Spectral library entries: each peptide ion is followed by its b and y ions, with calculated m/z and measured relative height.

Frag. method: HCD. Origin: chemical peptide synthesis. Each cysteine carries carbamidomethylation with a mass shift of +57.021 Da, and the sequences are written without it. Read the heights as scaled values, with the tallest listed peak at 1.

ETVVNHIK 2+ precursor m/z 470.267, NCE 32
(147.113; 0.82) (y1)
(260.197; 0.47) (y2)
(340.672; 0.02) (b6 2+)
(405.745; 0.28) (y7 2+)
(680.336; 1.00) (b6)
(793.420; 0.13) (b7)
(810.483; 0.06) (y7)

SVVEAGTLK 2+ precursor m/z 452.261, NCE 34
(147.113; 0.23) (y1)
(187.108; 0.79) (b2)
(245.155; 0.01) (y5 2+)
(260.197; 0.22) (y2)
(286.176; 0.05) (b3)
(359.211; 0.03) (y7 2+)
(361.245; 0.11) (y3)
(415.219; 0.01) (b4)
(418.266; 0.21) (y4)
(489.303; 0.69) (y5)
(618.346; 0.60) (y6)
(717.414; 1.00) (y7)
(816.483; 0.01) (y8)

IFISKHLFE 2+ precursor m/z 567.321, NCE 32
(148.060; 0.14) (y1)
(261.160; 0.85) (b2)
(295.129; 0.32) (y2)
(363.719; 0.04) (b6 2+)
(374.244; 0.04) (b3)
(420.261; 0.06) (b7 2+)
(437.245; 0.18) (y7 2+)
(510.779; 0.25) (y8 2+)
(545.272; 0.39) (y4)
(673.367; 0.12) (y5)
(726.430; 0.48) (b6)
(760.399; 0.67) (y6)
(839.514; 0.08) (b7)
(873.483; 1.00) (y7)
(1020.551; 0.33) (y8)

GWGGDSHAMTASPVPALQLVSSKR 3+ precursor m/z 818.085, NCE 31
(175.119; 0.10) (y1)
(244.108; 0.06) (b2)
(390.246; 0.02) (y3)
(465.790; 0.08) (y8 2+)
(477.278; 0.10) (y4)
(501.309; 0.02) (y9 2+)
(549.835; 0.95) (y10 2+)
(576.346; 0.18) (y5)
(579.735; 0.06) (b12 2+)
(599.369; 0.03) (y11 2+)
(628.262; 0.15) (b13 2+)
(647.896; 0.05) (y12 2+)
(677.796; 0.05) (b14 2+)
(689.430; 0.18) (y6)
(768.306; 0.07) (b8)
(777.454; 0.03) (y15 2+)
(817.489; 0.31) (y7)
(899.346; 0.07) (b9)
(930.573; 0.11) (y8)
(1000.394; 0.06) (b10)
(1001.610; 0.08) (y9)
(1071.431; 0.09) (b11)
(1098.663; 1.00) (y10)
(1158.463; 0.26) (b12)
(1197.731; 0.04) (y11)
(1294.784; 0.05) (y12)
(1354.584; 0.29) (b14)

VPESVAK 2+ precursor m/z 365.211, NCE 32
(147.113; 0.49) (y1)
(197.128; 0.11) (b2)
(218.150; 0.22) (y2)
(315.676; 1.00) (y6 2+)
(317.218; 0.08) (y3)
(404.250; 0.33) (y4)
(413.203; 0.14) (b4)
(533.293; 0.39) (y5)
(630.346; 0.50) (y6)

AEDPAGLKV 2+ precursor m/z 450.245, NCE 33
(118.086; 0.06) (y1)
(201.087; 0.65) (b2)
(246.181; 0.34) (y2)
(292.692; 0.27) (y6 2+)
(316.114; 0.19) (b3)
(350.205; 0.02) (y7 2+)
(359.265; 0.05) (y3)
(413.167; 0.01) (b4)
(416.287; 0.20) (y4)
(487.324; 0.18) (y5)
(541.225; 0.02) (b6)
(584.377; 1.00) (y6)
(654.309; 0.03) (b7)
(699.404; 0.40) (y7)
(828.446; 0.07) (y8)